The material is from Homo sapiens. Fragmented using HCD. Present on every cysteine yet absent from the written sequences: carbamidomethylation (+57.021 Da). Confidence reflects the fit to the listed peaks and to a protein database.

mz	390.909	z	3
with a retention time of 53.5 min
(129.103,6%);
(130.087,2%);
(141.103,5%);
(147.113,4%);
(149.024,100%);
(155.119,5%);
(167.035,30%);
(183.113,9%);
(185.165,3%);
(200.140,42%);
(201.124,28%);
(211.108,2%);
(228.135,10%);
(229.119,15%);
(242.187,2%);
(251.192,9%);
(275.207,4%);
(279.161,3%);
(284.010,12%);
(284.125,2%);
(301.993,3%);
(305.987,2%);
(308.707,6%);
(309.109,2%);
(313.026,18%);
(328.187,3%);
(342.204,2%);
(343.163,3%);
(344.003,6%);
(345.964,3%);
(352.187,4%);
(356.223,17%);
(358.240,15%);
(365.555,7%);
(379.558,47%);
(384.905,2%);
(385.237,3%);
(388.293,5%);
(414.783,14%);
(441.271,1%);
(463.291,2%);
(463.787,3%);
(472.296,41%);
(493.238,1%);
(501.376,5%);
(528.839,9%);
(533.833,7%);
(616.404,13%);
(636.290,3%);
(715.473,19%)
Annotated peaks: y1 +K at 147.113, y2 +K at 275.207, y3 +L at 388.293, y4 +L at 501.376, y4++ at 251.192, y5 +D at 616.404, y5++ at 308.707, y6 +V at 715.473, y6++ at 358.240, y7++ +I at 414.783, y8++ +D at 472.296, y9++ +L at 528.839, b2 +NL at 228.135, b3 +D at 343.163, y1-H2O at 129.103, y1-NH3 at 130.087, y8-H2O++ at 463.291, y8-NH3++ at 463.787, b2-NH3 at 211.108, a2 at 200.140, p-H2O+++ at 384.905, p-NH3+++ at 385.237, internal DIV at 328.187, internal LDI at 342.204, internal LDIV at 441.271
ID: NLDIVDLLKK
How sure: confident
Competing matches: none
Modifications: none | Bonds covered: 9 of 9 | Protein: Rho-related BTB domain-containing protein 3 (RHOBTB3, O94955) | Protein positions: 530-539 | Neutral mass: 1169.705 Da | Residues whose order the peaks leave open: none